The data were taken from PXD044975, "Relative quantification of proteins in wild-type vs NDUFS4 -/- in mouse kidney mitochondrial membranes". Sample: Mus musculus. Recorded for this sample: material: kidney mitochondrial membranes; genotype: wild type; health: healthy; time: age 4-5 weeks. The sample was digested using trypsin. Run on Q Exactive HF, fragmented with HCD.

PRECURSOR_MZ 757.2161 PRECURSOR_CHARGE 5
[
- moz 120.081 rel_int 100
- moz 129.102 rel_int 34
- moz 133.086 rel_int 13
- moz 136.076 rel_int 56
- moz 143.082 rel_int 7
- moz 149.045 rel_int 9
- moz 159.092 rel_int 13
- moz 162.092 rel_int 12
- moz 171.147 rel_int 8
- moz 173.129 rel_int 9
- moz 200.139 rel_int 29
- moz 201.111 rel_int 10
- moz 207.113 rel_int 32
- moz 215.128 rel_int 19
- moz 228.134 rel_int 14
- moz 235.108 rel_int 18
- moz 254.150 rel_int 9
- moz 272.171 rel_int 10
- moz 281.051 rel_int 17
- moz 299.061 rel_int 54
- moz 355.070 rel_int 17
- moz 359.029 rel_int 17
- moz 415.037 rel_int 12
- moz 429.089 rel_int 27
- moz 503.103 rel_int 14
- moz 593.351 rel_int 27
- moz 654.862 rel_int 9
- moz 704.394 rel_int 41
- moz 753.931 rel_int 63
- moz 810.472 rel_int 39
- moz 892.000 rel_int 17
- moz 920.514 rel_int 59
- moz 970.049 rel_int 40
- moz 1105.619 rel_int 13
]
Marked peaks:
272.171: y2 +PR
593.351: y5 +LAH
654.862: y11++
704.394: y12++ +V
753.931: y13++ +V
810.472: y14++ +L
892.000: y15++ +Y
920.514: y16++ +G
970.049: y17++ +V
1105.619: y20++ +ATV
235.108: b2 +FS
207.113: a2
200.139: int AK
120.081: F immonium
136.076: Y immonium
Sequences that fit:
1. FSMGFIDSIIAKYVATVVGYLVVSRPFLDLAHPR - 0.90
Modifications: none
Theoretical neutral mass: 3781.0429 Da
Bonds covered: 11 of 33
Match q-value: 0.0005
Measured neutral mass: 3781.044 Da
Order taken from the database: F1-S2, M3-V14, A15-V17, S24-D29, L30-H32, P33-R34